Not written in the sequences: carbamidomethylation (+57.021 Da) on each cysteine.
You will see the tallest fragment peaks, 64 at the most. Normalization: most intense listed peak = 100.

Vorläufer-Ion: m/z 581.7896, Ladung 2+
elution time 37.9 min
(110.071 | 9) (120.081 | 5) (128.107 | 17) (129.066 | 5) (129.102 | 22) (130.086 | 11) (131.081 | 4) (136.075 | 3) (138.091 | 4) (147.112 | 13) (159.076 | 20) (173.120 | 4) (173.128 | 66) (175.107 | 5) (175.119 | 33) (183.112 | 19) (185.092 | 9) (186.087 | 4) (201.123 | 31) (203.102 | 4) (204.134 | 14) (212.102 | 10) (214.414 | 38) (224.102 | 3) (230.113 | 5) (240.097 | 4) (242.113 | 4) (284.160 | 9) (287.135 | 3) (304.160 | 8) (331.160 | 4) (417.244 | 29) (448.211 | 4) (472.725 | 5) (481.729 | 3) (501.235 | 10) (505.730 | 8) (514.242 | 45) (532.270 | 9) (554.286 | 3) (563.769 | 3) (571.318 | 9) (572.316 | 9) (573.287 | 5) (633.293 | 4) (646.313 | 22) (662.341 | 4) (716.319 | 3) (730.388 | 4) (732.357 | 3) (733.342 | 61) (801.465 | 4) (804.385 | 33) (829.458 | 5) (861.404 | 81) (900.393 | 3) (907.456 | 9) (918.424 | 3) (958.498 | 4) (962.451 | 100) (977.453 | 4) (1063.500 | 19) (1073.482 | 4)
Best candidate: VTTGASNDIER
Posterior probability: 50%
Next best: VTTGASNDLER, probability 50%
Explained peaks for the first candidate:
962.451: y9
861.404: y8
173.128: a2
733.342: y6
804.385: y7
175.119: y1
201.123: b2
417.244: y3
646.313: y5
159.076: internal-TG
183.112: b2-H2O
1063.500: y10
212.102: internal-TGA-H2O
532.270: y4
185.092: internal-TT-H2O
284.160: b3-H2O
304.160: y2
175.107: internal-TT-CO
230.113: internal-TGA
129.066: internal-GA
472.725: y9-H2O++
131.081: internal-TG-CO
331.160: internal-TTGA
203.102: internal-TT
716.319: y6-NH3
481.729: y9++
287.135: y2-NH3

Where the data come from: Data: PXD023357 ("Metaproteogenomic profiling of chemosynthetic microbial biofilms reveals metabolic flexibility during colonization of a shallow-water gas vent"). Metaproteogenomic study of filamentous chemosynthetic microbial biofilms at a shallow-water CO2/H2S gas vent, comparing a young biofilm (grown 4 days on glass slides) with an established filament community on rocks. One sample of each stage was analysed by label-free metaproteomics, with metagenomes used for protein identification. The sample: organism: microbial mat metagenome (Epsilon- and Gammaproteobacteria); material: filamentous microbial biofilm; setting: shallow-water marine gas vent, about 3 m depth; extract: total protein, Laemmli buffer and urea, in-gel trypsin digest; method: label-free nanoLC-MS/MS, C18, Q Exactive HF, data-dependent acquisition. Proteolytic enzyme: trypsin.